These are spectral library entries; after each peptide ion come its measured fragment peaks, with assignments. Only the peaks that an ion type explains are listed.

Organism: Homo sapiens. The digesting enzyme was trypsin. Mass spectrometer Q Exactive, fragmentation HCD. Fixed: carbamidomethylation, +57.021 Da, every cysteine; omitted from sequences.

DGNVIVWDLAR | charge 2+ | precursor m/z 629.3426
87.056	0.348 "Imm-N"
173.058	0.145 "b2"
175.122	0.409 "y1"
287.102	0.795 "b3"
359.247	0.163 "y3"
386.172	0.296 "b4"
660.354	0.452 "y5"
759.426	0.907 "y6"
872.509	1.000 "y7"
971.573	0.200 "y8"
How sure: very strong, 99%

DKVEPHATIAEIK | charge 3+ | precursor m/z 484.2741
102.056	0.145 "Imm-E"
110.073	0.710 "Imm-H"
129.104	1.000 "y1-H2O"
130.088	0.247 "y1-NH3"
147.115	0.434 "y1"
226.119	0.198 "b2-H2O"
260.199	0.340 "y2"
325.194	0.082 "b3-H2O"
353.686	0.071 "b6 2+"
430.727	0.060 "b8-H2O 2+"
441.760	0.115 "y8 2+"
472.244	0.126 "b4"
490.288	0.354 "y9 2+"
569.298	0.086 "b5"
604.334	0.083 "y11 2+"
688.355	0.056 "b6-H2O"
745.454	0.210 "y7"
How sure: very strong, 99%